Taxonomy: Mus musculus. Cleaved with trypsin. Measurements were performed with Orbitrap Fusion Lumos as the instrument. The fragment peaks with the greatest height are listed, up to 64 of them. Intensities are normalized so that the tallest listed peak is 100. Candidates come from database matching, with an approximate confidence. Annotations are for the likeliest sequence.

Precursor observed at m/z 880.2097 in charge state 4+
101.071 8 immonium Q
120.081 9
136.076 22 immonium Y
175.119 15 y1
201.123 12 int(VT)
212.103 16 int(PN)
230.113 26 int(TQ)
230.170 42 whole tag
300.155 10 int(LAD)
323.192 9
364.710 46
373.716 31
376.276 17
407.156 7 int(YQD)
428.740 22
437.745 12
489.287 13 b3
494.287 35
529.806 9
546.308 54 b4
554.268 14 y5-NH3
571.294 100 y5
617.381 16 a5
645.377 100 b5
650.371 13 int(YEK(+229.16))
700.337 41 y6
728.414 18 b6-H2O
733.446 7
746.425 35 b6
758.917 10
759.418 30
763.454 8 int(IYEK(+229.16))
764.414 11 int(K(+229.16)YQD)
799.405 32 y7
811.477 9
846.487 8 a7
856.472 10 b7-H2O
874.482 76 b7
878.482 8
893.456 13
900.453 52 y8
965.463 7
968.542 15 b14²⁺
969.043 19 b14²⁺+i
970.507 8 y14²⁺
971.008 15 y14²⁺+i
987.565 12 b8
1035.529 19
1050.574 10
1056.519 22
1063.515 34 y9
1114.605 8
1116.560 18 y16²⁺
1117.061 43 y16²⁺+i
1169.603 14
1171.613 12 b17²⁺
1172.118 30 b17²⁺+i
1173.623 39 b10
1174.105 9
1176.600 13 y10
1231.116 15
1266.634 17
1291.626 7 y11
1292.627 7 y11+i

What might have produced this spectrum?
(+229.16)-TASGVTQLADIYEK(+229.16)YQDLYTVEPNNAR - firm